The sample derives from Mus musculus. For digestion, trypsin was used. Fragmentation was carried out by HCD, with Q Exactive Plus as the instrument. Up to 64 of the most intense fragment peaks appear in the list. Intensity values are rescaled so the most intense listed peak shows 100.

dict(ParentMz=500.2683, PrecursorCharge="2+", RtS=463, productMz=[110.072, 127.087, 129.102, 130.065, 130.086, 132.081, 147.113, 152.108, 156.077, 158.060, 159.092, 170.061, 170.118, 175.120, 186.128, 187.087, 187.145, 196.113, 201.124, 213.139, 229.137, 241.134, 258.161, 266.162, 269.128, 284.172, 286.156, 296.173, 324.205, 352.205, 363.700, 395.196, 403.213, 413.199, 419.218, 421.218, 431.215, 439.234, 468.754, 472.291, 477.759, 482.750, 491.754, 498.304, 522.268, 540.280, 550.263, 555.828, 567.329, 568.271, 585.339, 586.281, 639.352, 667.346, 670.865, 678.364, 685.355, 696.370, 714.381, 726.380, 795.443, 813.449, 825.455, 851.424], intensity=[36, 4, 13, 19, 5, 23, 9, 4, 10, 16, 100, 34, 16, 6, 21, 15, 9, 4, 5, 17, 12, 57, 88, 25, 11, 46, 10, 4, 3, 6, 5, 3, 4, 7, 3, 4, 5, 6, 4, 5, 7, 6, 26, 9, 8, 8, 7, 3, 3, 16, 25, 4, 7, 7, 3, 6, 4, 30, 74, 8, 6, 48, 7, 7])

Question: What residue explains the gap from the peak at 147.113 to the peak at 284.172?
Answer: The observed gap, 137.059, agrees with the residue mass of histidine (H), 137.059.

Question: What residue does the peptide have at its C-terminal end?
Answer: Residue: lysine (K).

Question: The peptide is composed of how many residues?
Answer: 7 amino acid residues.

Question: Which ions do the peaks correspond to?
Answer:
110.072  imm(H)
129.102  y(1)-18
130.086  y(1)-17
147.113  y(1)
159.092  imm(W)
258.161  a(2)
266.162  y(2)-18
284.172  y(2)
286.156  b(2)
421.218  int SK[+86.0368]H-18
431.215  int ESK[+86.0368]
439.234  int SK[+86.0368]H
491.754  precursor-17^2+
498.304  y(3)
567.329  y(4)-18
568.271  int ESK[+86.0368]H
585.339  y(4)
696.370  y(5)-18
714.381  y(5)
795.443  y(6)-18
813.449  y(6)

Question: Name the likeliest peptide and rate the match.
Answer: WVESK[+86.0368]HK (very likely, 90%)

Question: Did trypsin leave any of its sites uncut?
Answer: No.

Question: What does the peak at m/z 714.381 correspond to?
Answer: The peak at m/z 714.381 belongs to y(5), i.e. the last 5 residues (ESKHK), charge 1+.